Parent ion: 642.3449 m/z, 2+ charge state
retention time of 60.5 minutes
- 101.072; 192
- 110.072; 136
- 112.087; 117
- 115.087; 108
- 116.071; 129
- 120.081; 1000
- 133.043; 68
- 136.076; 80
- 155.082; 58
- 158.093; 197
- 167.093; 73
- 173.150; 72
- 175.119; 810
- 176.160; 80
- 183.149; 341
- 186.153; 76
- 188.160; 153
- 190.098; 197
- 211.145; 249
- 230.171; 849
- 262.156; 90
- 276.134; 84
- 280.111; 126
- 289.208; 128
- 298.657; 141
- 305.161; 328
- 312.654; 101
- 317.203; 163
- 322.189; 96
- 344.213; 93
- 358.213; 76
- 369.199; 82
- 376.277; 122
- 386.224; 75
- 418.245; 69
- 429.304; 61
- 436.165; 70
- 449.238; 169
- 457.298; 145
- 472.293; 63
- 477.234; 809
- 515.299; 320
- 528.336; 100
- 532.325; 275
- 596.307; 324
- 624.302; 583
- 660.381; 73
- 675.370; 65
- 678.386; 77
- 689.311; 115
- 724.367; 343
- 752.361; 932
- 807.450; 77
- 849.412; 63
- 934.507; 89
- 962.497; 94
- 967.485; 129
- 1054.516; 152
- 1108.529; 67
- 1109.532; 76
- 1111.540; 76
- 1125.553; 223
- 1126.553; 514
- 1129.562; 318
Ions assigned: y1 at 175.119 | y2 at 322.189 | y4 at 532.325 | y5 at 660.381 | y6 at 807.450 | y7 at 967.485 | b1 at 317.203 | b2 at 477.234 | b3 at 624.302 | b4 at 752.361 | b5 at 849.412 | b6 at 962.497 | y1-NH3 at 158.093 | y2-NH3 at 305.161 | y3-NH3 at 418.245 | y4-NH3 at 515.299 | a1 at 289.208 | a2 at 449.238 | a3 at 596.307 | a4 at 724.367 | a6 at 934.507 | int. PL-CO at 183.149 | int. PL at 211.145 | int. FQ at 276.134 | int. PLF at 358.213 | int. C[Carbamidomethyl]FQ at 436.165 | immonium Q at 101.072 | immonium R-NH3 at 112.087 | immonium F at 120.081 | immonium C(cam) at 133.043 | tag ion at 230.171
Interpretation: [TMT6plex]-SC[Carbamidomethyl]FQPLFR (prob. 99%)
PTMs: a TMT 6/10/11-plex tag on the N-terminus and carbamidomethylation on C2; Mass error: +4.5 ppm; Explained intensity: 69%; Backbone bonds with an ion: 7 of 7; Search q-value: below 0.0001; Precursor neutral mass: 1282.675 Da; Order taken from the database: none

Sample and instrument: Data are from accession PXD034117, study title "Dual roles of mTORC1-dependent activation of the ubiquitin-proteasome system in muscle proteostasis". Material from Mus musculus was analysed. The sample: material: skeletal muscle. Digestion enzyme: trypsin. Run on Q Exactive HF.